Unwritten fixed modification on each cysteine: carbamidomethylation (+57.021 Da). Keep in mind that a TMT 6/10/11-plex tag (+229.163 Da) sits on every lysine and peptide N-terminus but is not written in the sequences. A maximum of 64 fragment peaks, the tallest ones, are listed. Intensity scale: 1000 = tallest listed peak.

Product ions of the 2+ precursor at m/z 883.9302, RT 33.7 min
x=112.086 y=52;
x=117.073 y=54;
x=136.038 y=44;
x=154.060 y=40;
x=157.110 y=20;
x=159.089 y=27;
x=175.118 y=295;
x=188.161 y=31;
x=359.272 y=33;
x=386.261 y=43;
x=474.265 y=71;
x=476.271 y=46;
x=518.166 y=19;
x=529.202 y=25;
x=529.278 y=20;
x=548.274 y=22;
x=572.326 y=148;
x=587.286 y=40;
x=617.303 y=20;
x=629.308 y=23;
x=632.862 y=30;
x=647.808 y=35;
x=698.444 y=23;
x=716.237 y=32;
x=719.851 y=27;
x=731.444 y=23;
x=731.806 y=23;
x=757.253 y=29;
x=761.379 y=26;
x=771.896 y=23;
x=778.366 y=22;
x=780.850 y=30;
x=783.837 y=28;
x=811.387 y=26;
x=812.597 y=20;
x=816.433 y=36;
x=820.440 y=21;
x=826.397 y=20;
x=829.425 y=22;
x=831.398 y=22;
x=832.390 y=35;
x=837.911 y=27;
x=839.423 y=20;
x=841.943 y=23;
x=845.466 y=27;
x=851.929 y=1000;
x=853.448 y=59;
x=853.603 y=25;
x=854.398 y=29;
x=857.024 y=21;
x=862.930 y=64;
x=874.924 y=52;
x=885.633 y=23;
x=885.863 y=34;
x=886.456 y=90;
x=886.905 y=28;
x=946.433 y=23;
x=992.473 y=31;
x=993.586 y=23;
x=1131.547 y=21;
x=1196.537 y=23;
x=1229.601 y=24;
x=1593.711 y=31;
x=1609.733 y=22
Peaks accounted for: y1+ +R (175.118), y4+ +AVE (474.265), b2+ +GV (386.261), b4+ +AD (572.326), b7+ +SVS (845.466), b8+ +M[Oxidation] (992.473), y1-H2O+ (157.110), y10-CH4SO+ (1131.547), b10-CH4SO+ (1229.601), p-CH4SO++ (851.929), p-H2O++ (874.924), Imm-R-NH3 (112.086), Imm-W (159.089)
Match: GVADSVSM[Oxidation]WDAVER (90%)
Modified residues: oxidation on M8 | Calculated mass: 1765.8508 Da | Mass error: -2.8 ppm | Backbone bonds with an ion: 6 of 13

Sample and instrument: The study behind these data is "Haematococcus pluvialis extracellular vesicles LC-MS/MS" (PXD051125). The proteins had been digested by trypsin.